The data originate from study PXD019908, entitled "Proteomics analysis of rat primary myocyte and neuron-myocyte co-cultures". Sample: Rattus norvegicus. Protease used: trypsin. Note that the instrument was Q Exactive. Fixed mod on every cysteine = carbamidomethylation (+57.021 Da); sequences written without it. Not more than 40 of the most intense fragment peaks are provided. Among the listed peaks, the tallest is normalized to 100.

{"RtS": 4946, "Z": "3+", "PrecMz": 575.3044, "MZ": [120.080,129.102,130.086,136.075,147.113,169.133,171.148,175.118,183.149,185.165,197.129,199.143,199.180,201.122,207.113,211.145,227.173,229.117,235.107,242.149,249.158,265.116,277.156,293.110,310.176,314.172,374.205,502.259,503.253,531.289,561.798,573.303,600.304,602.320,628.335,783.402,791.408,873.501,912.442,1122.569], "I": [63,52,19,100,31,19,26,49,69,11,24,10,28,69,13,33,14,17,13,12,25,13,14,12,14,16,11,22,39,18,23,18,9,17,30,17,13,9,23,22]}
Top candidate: VPIYEPLEMDKVYK 90%
Elemental formula: C81H126N16O23S
Backbone bonds with an ion: 6 of 13
Species: Rattus norvegicus
Observed mass: 1722.891 Da
Peak assignments: 129.102 (y1-H2O); 130.086 (y1-NH3); 136.075 (imm(Y)); 147.113 (y1); 169.133 (a2); 197.129 (b2); 310.176 (y2); 374.205 (int. PIY); 503.253 (int. PIYE); 561.798 (y9 2+); 600.304 (int. PIYEP); 602.320 (b5); 783.402 (y6); 912.442 (y7)